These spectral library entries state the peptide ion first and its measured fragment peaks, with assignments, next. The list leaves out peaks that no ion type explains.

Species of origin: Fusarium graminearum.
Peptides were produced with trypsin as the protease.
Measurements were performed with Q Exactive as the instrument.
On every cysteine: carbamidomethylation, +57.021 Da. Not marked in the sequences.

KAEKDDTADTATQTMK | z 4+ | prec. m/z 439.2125
129.103, 10000 "y1-18"
130.087, 3260 "y1-17"
145.098, 1841 "int. TA-28"
147.113, 5472 "y1"
155.082, 617 "int. TA-18"
173.093, 1668 "int. TA"
183.113, 654 "b2-17"
187.072, 610 "int. AD"
189.088, 1185 "int. DT-28"
199.072, 913 "int. DT-18"
212.104, 1365 "int. TQ-18"
217.083, 1184 "int. DT"
230.114, 2719 "int. TQ"
270.110, 1035 "int. DTA-18"
278.154, 2837 "y2"
288.121, 746 "int. DTA"
295.654, 801 "y5-18(2+)"
313.151, 1194 "int. TQT-18"
329.182, 1629 "b3"
331.164, 1772 "int. TQT"
335.658, 698 "b6-17(2+)"
344.168, 618 "b6(2+)"
361.191, 743 "y3-18"
379.202, 4891 "y3"
385.689, 1309 "b7-18(2+)"
394.695, 1098 "b7(2+)"
421.208, 1566 "b8-18(2+)"
421.703, 627 "b8-17(2+)"
430.210, 2655 "b8(2+)"
444.208, 928 "int. AEKD"
478.721, 775 "b9-18(2+)"
479.213, 2449 "b9-17(2+)"
487.727, 4082 "b9(2+)"
489.251, 1669 "y4-18"
490.235, 4948 "y4-17"
507.261, 3107 "y4"
529.246, 2974 "b10-18(2+)"
538.248, 1807 "b10(2+)"
572.306, 568 "b5"
590.299, 1095 "y5-18"
608.310, 9288 "y5"
615.285, 589 "b12-18(2+)"
661.335, 2067 "y6-18"
679.344, 1090 "y6"
687.331, 1372 "b6"
762.382, 1218 "y7-18"
770.367, 752 "b7-18"
788.384, 1059 "b7"
842.392, 557 "b8-17"
859.419, 2036 "b8"
877.412, 1272 "y8-18"
956.438, 735 "b9-18"
974.449, 1910 "b9"
How sure: 99%

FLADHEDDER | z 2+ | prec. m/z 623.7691
86.097, 3042 "L/I immonium"
102.056, 219 "E immonium"
110.072, 2054 "H immonium"
112.087, 223 "R-17 immonium"
120.081, 8379 "F immonium"
157.134, 312 "int. LA-28"
158.093, 342 "y1-17"
175.119, 2869 "y1"
185.130, 349 "int. LA"
225.099, 351 "int. DH-28"
233.165, 7173 "a2"
253.093, 665 "int. DH"
261.160, 2917 "b2"
267.110, 300 "int. HE"
286.151, 428 "y2-18"
287.136, 273 "y2-17"
300.156, 184 "int. LAD"
304.162, 10000 "y2"
324.131, 613 "int. ADH"
332.197, 402 "b3"
382.135, 266 "int. DHE"
400.663, 2352 "y6(2+)"
419.189, 1181 "y3"
447.226, 283 "b4"
449.173, 407 "y7-18(2+)"
449.668, 151 "y7-17(2+)"
453.174, 417 "int. ADHE"
458.176, 1216 "y7(2+)"
484.691, 706 "y8-18(2+)"
493.695, 2756 "y8(2+)"
497.165, 1133 "int. DHED"
534.219, 1526 "y4"
541.230, 341 "y9-18(2+)"
550.240, 1631 "y9(2+)"
556.289, 411 "a5"
584.285, 446 "b5"
614.770, 335 "p-18(2+)"
645.247, 268 "y5-18"
646.238, 175 "y5-17"
663.260, 2576 "y5"
685.331, 129 "a6"
713.325, 227 "b6"
783.296, 191 "y6-17"
800.319, 4250 "y6"
828.350, 242 "b7"
898.311, 181 "y7-17"
915.345, 2355 "y7"
925.368, 175 "b8-18"
943.382, 1166 "b8"
968.368, 191 "y8-18"
969.363, 266 "y8-17"
986.384, 5029 "y8"
1072.428, 153 "b9"
1099.467, 479 "y9"
How sure: 99%

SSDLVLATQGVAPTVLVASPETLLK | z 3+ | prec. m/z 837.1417
181.098, 1576 "int. PT-18"
185.166, 1322 "int. LV-28"
199.108, 1060 "int. PT"
201.124, 488 "int. TV"
213.161, 1273 "int. LV"
227.103, 467 "int. PE"
229.119, 492 "int. DL"
230.115, 504 "int. TQ"
260.197, 729 "y2"
272.088, 1334 "b3-18"
280.165, 1322 "int. PTV-18"
284.197, 430 "int. VLA"
285.156, 449 "int. QGV"
287.135, 790 "int. TQG"
290.099, 4368 "b3"
298.177, 1294 "int. PTV"
310.140, 706 "int. PET-18"
312.230, 413 "int. VLV"
316.150, 504 "int. SDL"
328.151, 1161 "int. PET"
328.189, 585 "int. DLV"
369.214, 674 "int. VAPT"
373.282, 809 "y3"
375.188, 1763 "a4"
385.173, 905 "b4-18"
403.183, 4319 "b4"
411.262, 1733 "int. PTVL"
474.256, 1519 "a5"
474.330, 1482 "y4"
484.240, 1609 "b5-18"
502.253, 3464 "b5"
510.331, 563 "int. PTVLV"
581.371, 477 "int. PTVLVA"
597.328, 836 "b6-18"
615.339, 1942 "b6"
686.374, 1521 "b7"
700.427, 5957 "y6"
787.457, 7676 "y7"
858.495, 10000 "y8"
915.484, 748 "b9"
939.545, 779 "y9-18"
957.564, 7051 "y9"
972.500, 1193 "b10"
1070.650, 4026 "y10"
1124.594, 889 "b12-18"
1142.612, 1141 "b12"
1169.712, 789 "y11"
1270.761, 668 "y12"
1322.704, 425 "b14-18"
1349.805, 875 "y13-18"
1367.814, 4011 "y13"
1438.857, 1143 "y14"
How sure: 99%

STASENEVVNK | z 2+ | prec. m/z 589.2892
84.045, 1130 "E-18 immonium"
84.082, 1520 "K-17 immonium"
129.103, 4482 "y1-18"
130.087, 1471 "y1-17"
147.113, 3416 "y1"
161.093, 7100 "a2"
171.077, 10000 "b2-18"
173.093, 1372 "int. TA"
189.088, 6812 "b2"
242.114, 8076 "b3-18"
261.157, 8389 "y2"
343.162, 2086 "int. NEV"
360.225, 6260 "y3"
459.294, 3403 "y4"
702.384, 3733 "y6"
831.421, 2595 "y7"
918.461, 7617 "y8"
989.489, 7383 "y9"
How sure: 99%

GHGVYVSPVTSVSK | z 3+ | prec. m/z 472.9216
110.072, 2825 "H immonium"
129.103, 3643 "y1-18"
130.087, 1904 "y1-17"
136.076, 5654 "Y immonium"
147.113, 2081 "y1"
157.098, 1299 "int. GV"
159.113, 713 "int. VS-28"
167.093, 1146 "a2"
169.134, 6436 "int. PV-28"
173.129, 433 "int. VT-28"
185.092, 915 "int. SP"
187.108, 999 "int. VS"
189.087, 707 "int. TS"
195.088, 4404 "b2"
197.129, 3083 "int. PV"
201.124, 1002 "int. VT"
216.134, 1245 "y2-18"
234.145, 6274 "y2"
252.110, 4143 "b3"
266.153, 523 "int. VSP-18"
280.167, 551 "int. PVT-18"
284.161, 579 "int. VSP"
294.155, 918 "int. HGV"
298.177, 2025 "int. PVT"
323.183, 1765 "a4"
333.167, 854 "b4-18"
333.214, 1349 "y3"
350.206, 768 "y7-18(2+)"
351.178, 4436 "b4"
359.211, 6152 "y7(2+)"
375.187, 870 "int. TSVS"
385.209, 2147 "int. SPVT"
399.202, 434 "b8(2+)"
402.728, 378 "y8(2+)"
420.247, 3022 "y4"
457.224, 729 "int. HGVY"
484.276, 593 "int. PVTSV"
486.247, 2153 "a5"
496.232, 826 "b5-18"
503.283, 892 "y5-18"
514.242, 8525 "b5"
521.295, 10000 "y5"
571.312, 605 "int. PVTSVS"
585.319, 1981 "a6"
595.299, 938 "b6-18"
602.355, 504 "y6-18"
613.311, 5464 "b6"
620.365, 5000 "y6"
672.348, 466 "a7"
682.333, 2944 "b7-18"
699.405, 727 "y7-18"
700.341, 1982 "b7"
717.416, 8340 "y7"
804.450, 1383 "y8"
How sure: 99%

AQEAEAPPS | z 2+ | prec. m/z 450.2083
70.066, 10000 "P immonium"
84.045, 414 "E-18 immonium"
88.040, 177 "y1-18"
101.071, 374 "Q immonium"
102.056, 406 "E immonium"
141.103, 580 "int. AP-28"
169.098, 797 "int. AP"
172.108, 130 "a2"
173.093, 189 "int. EA-28"
183.077, 1603 "b2-17"
185.093, 320 "y2-18"
195.114, 282 "int. PP"
200.104, 1936 "b2"
201.088, 1125 "int. EA"
203.103, 5278 "y2"
254.116, 123 "int. AEA-18"
258.110, 289 "int. QE"
272.124, 564 "int. AEA"
282.145, 1476 "y3-18"
298.141, 130 "int. EAP"
300.156, 5312 "y3"
311.136, 201 "b3-18"
312.120, 921 "b3-17"
329.147, 797 "b3"
330.128, 352 "int. EAE"
369.179, 177 "int. AEAP"
371.195, 176 "y4"
383.157, 619 "b4-17"
400.182, 407 "b4"
401.168, 386 "int. EAEA"
511.216, 378 "b5-18"
512.204, 424 "b5-17"
529.229, 542 "b5"
572.265, 136 "a6"
582.257, 113 "b6-18"
583.244, 209 "b6-17"
600.263, 676 "b6"
How sure: 99%